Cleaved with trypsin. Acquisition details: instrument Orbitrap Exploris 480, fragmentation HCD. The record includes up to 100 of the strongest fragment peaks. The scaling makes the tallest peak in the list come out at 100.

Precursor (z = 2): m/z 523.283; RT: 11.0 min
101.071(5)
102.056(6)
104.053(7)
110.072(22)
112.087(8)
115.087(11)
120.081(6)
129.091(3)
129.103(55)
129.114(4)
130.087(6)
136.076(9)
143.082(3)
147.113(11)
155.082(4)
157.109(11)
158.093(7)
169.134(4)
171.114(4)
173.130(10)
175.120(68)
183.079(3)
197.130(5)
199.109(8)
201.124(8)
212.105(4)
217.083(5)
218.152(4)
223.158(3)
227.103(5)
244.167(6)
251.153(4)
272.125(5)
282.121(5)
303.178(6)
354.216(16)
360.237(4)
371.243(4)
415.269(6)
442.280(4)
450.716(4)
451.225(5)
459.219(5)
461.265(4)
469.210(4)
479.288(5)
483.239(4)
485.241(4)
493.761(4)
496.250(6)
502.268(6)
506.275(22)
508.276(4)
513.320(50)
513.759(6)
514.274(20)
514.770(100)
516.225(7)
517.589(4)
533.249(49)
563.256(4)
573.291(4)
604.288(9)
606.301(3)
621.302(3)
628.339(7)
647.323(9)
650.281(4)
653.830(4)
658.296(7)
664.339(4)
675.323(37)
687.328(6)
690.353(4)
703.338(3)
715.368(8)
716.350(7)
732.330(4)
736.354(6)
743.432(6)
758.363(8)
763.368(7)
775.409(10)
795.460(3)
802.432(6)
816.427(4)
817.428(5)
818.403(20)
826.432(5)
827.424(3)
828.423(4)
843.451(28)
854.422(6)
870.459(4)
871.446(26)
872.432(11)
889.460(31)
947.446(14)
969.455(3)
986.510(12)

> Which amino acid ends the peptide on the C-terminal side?
R, arginine.

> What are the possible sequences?
RNFDAAPVR - high, 99%

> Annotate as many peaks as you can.
- 112.087: imm. R-NH3
- 115.087: int(AA-CO)
- 120.081: imm. F
- 129.114: a1
- 143.082: int(AA)
- 157.109: y1-H2O
- 158.093: y1-NH3
- 169.134: int(PV-CO)
- 175.120: y1
- 197.130: int(PV)
- 354.216: y3-NH3
- 371.243: y3
- 442.280: y4
- 513.320: y5
- 514.274: p-H2O++
- 514.770: p-NH3++
- 516.225: b4-NH3
- 533.249: b4
- 604.288: b5
- 628.339: y6
- 658.296: b6-NH3
- 675.323: b6
- 775.409: y7
- 843.451: a8
- 854.422: b8-NH3
- 871.446: b8
- 872.432: y8-NH3
- 889.460: y8

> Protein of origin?
Alcohol dehydrogenase, iron-containing (DVU_2545, Q728Q8, Nitratidesulfovibrio vulgaris), residues 294 to 302.

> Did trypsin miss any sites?
1 skipped, after R1.